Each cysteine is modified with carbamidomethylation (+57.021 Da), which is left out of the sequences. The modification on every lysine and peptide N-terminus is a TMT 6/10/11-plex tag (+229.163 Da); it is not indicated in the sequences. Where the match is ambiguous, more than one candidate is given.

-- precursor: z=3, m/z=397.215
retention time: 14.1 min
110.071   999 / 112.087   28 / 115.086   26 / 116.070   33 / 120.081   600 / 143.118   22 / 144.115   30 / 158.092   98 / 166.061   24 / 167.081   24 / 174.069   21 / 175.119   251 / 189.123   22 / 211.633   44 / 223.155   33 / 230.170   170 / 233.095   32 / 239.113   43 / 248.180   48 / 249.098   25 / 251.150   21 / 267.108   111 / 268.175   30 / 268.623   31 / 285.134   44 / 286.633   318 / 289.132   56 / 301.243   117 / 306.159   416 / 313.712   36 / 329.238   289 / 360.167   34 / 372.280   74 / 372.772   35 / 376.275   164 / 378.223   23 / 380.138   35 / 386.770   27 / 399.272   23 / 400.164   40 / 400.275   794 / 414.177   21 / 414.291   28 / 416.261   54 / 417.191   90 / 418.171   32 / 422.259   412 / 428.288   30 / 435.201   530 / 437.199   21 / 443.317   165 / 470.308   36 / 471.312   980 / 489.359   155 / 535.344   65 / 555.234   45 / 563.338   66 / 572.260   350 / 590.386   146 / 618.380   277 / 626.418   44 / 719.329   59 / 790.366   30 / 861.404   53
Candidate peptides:
* VAAFHEMR (99%)
Matched intensity: 81%; Bonds covered: 7 of 7; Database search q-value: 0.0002; From protein: Enoyl reductase (ER) domain-containing protein (CTHT_0017840, G0S2N2); Residues: 79-86; Species: Chaetomium thermophilum; Order not shown by the fragments: none
What each peak is: 110.071 is Imm-H | 112.087 is Imm-R-17 | 120.081 is Imm-F | 158.092 is y1-17 | 175.119 is y1 | 230.170 is cleaved tag | 239.113 is internal HE-28 | 249.098 is internal HE-18 | 267.108 is internal HE | 285.134 is internal FH | 286.633 is y4^2 | 289.132 is y2-17 | 301.243 is a1 | 306.159 is y2 | 329.238 is b1 | 360.167 is y5^2 | 372.280 is a2 | 378.223 is b5^2 | 400.275 is b2 | 414.177 is internal FHE | 417.191 is y3-18 | 418.171 is y3-17 | 435.201 is y3 | 443.317 is a3 | 471.312 is b3 | 555.234 is y4-17 | 572.260 is y4 | 590.386 is a4 | 618.380 is b4 | 719.329 is y5 | 790.366 is y6 | 861.404 is y7

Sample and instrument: Sample from Thermochaetoides thermophila. Sample details: strain: CGMCC 3.17990; material: mycelium; medium: CCM medium; time: 3 days growth; temperature: 30, 50 and 55 °C mixed in one TMT set; fraction: 10. Digestion: trypsin. Precursors were fragmented using HCD; instrument: Q Exactive Plus.